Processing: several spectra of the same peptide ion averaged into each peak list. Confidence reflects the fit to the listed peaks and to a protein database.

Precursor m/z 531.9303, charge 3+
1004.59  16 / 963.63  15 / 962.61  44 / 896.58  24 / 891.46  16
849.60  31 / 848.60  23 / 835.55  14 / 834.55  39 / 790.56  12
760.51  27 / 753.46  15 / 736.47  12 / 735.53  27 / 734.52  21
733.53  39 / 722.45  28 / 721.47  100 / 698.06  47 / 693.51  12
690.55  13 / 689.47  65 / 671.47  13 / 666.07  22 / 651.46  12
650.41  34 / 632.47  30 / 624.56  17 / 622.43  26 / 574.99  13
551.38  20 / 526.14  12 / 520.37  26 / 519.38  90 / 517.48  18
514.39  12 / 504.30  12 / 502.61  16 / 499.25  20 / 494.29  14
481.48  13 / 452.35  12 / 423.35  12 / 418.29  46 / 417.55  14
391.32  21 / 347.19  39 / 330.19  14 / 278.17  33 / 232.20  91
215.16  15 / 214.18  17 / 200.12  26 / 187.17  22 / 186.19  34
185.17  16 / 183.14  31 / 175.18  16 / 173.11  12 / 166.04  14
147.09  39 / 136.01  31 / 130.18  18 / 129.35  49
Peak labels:
m/z 147.09: y1
m/z 278.17: y2
m/z 391.32: y3
m/z 504.30: y4
m/z 632.47: y5
m/z 733.53: y6
m/z 896.58: y7
m/z 517.48: y8²⁺
m/z 574.99: y9²⁺
m/z 624.56: y10²⁺
m/z 698.06: y11²⁺
m/z 200.12: b2
m/z 347.19: b3
m/z 962.61: b8
m/z 183.14: b2-NH3
m/z 330.19: b3-NH3
m/z 526.14: precursor-H2O³⁺
m/z 136.01: imm(Y)
m/z 734.52: y6 isotope
m/z 963.63: b8 isotope
Proposed sequence: AQM[Oxidation]VDHYTQILMK, probability 99%
Mods: oxidation on M3
Calculated mass: 1592.7691 Da
Matched intensity: 31%
Bond coverage: 11 of 12

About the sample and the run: Species: Zea mays. Peptide fragmentation: HCD. MS2 resolution: low (0.5 m/z tolerance).